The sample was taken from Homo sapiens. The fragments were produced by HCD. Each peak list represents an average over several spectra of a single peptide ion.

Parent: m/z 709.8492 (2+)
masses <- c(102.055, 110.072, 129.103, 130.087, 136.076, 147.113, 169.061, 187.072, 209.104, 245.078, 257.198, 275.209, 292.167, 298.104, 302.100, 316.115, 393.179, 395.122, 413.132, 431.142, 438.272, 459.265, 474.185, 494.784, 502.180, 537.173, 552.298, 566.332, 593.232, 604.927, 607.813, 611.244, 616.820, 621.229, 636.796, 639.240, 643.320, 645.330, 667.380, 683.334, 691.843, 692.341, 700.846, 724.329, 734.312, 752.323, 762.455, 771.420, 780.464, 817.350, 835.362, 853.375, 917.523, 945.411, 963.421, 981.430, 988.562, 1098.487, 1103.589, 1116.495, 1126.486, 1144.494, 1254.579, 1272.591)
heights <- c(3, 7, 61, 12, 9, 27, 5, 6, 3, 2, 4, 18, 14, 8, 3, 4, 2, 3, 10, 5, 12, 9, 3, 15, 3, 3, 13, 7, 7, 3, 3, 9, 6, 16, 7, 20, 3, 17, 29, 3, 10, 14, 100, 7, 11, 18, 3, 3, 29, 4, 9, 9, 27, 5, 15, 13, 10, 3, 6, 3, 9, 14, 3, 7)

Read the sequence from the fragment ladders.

The uncharged mass of the precursor at m/z 709.8492 (2+) is 1417.684 Da.

We read the y series from the C-terminus, starting from water plus a proton (19.018):
y1 147.113: +128.095 = K
y2 275.209: +128.096 = K
y3 438.272: +163.063 = Y
y4 566.332: +128.060 = Q
y5 667.380: +101.048 = T
y6 780.464: +113.084 = L/I
y7 917.523: +137.059 = H
y8 988.562: +71.039 = A
y9 1103.589: +115.027 = D
Taking the last y ion from MH+ leaves 315.10 = possibly E + W (order not shown)

b ions, from the N-terminus, starting at a proton (1.007):
b(n) 187.072: +186.065 = possibly W, or A + D, or E + G (order not shown)
b(n) 316.115: +129.043 = E
b(n) 431.142: +115.027 = D
b(n) 502.180: +71.038 = A
b(n) 639.240: +137.060 = H
b(n) 752.323: +113.083 = L/I
b(n) 853.375: +101.052 = T
b(n) 981.430: +128.055 = Q
b(n) 1144.494: +163.064 = Y
b(n) 1272.591: +128.097 = K
From the last b ion up to MH+ less water: 128.09 = K

These steps get as far as <186.065>EDAHLTQYKK, leaving the gaps open. Read L as L or I.

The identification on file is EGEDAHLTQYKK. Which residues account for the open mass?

Gap 186.065 -> EG (186.064)
Whole peptide: calculated 1417.684 Da, measured 1417.684.

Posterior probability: 99%
Marked peaks: y1 (147.11) | y2 (275.21) | y3 (438.27) | y4 (566.33) | y5 (667.38) | y6 (780.46) | y7 (917.52) | y7++ (459.27) | y8 (988.56) | y8++ (494.78) | y9 (1103.59) | y9++ (552.30) | y10++ (616.82) | y11++ (645.33) | b2 (187.07) | b3 (316.12) | b4 (431.14) | b5 (502.18) | b6 (639.24) | b7 (752.32) | b8 (853.38) | b9 (981.43) | b10 (1144.49) | b11 (1272.59) | b11++ (636.80) | y1-H2O (129.10) | y1-NH3 (130.09) | y2-H2O (257.20) | y6-H2O (762.46) | y10-H2O++ (607.81) | b2-H2O (169.06) | b3-H2O (298.10) | b4-H2O (413.13) | b6-H2O (621.23) | b7-H2O (734.31) | b8-H2O (835.36) | b9-H2O (963.42) | b10-H2O (1126.49) | b11-H2O (1254.58) | a1 (102.06) | a5 (474.19) | a6 (611.24) | a7 (724.33) | a10 (1116.50) | parent-H2O++ (700.85) | internal-AH (209.10) | internal-ED (245.08) | internal-YK (292.17) | internal-GED (302.10) | internal-TQY (393.18) | H immonium (110.07) | Y immonium (136.08)